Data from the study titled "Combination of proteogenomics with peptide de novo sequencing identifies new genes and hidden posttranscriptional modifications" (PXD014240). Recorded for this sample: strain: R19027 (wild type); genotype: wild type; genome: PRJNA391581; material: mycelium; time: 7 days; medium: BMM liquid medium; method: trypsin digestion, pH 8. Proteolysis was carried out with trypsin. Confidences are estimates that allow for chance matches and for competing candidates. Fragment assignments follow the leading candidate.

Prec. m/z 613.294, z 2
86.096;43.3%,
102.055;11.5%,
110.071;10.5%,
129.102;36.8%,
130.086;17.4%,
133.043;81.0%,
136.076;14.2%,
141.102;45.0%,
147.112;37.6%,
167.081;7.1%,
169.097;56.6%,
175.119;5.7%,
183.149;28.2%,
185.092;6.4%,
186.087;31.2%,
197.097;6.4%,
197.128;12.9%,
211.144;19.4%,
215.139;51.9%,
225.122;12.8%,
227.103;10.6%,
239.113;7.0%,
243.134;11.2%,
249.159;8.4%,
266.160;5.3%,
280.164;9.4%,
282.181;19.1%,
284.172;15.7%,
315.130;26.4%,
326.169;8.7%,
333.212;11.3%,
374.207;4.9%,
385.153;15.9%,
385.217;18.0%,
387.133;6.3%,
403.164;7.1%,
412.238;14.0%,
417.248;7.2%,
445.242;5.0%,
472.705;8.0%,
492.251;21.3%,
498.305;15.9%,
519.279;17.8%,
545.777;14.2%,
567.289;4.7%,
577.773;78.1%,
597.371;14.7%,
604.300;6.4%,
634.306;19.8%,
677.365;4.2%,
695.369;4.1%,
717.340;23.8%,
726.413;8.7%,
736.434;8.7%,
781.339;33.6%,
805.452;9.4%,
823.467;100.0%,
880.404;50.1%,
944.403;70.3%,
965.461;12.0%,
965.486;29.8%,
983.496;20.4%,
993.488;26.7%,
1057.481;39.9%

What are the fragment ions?
577.77 -> y_10²⁺, 944.40 -> y_8, 169.10 -> b_2, 880.40 -> y_8-CH4SO, 141.10 -> a_2, 86.10 -> L/I immonium, 1057.48 -> y_9, 147.11 -> y_1, 129.10 -> y_1-H2O, 781.34 -> y_7, 993.49 -> y_9-CH4SO, 717.34 -> y_7-CH4SO, 634.31 -> y_6, 282.18 -> b_3, 519.28 -> y_5, 130.09 -> y_1-NH3, 136.08 -> Y immonium, 545.78 -> y_10-CH4SO²⁺, 102.06 -> E immonium, 333.21 -> y_3, 472.71 -> y_8²⁺, 417.25 -> a_4, 445.24 -> b_4, 374.21 -> int(PLY)

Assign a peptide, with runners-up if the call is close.
APLYM[Oxidation]DGESVK, probability 0.99
Likely co-fragmented peptide: EIC[Carbamidomethyl]PEVITHK [z=2] - 243.13 -> b_2, 284.17 -> y_2, 385.22 -> y_3, 403.16 -> b_3, 498.31 -> y_4, 597.37 -> y_5, 726.41 -> y_6, 823.47 -> y_7, 983.50 -> y_8